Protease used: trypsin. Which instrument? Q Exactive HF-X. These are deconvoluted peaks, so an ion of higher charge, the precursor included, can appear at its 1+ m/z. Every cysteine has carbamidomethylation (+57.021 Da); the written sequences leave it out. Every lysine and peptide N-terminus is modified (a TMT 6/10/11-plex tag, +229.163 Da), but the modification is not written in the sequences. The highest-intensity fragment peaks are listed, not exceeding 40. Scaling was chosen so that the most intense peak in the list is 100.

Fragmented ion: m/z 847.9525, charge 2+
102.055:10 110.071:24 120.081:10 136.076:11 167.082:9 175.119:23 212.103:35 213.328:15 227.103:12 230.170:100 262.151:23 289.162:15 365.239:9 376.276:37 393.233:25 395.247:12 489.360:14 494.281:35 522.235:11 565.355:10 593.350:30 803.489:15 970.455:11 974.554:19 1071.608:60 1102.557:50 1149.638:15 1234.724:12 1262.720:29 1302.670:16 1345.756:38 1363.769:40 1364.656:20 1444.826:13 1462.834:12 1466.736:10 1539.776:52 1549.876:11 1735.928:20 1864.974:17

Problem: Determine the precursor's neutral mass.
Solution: It comes to 1693.890 Da, via (m/z − 1.00728) × 2.

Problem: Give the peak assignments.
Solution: 102.055 (E immonium), 136.076 (Y immonium), 175.119 (y1), 230.170 (cleaved tag), 262.151 (y2), 365.239 (a1), 393.233 (b1), 494.281 (b2), 522.235 (y4), 565.355 (a3), 593.350 (b3), 803.489 (b5), 1102.557 (y9), 1302.670 (y11)

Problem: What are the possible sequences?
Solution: YTVPLIQEMESR - 99%

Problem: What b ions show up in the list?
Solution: b1, b2, b3 and b5.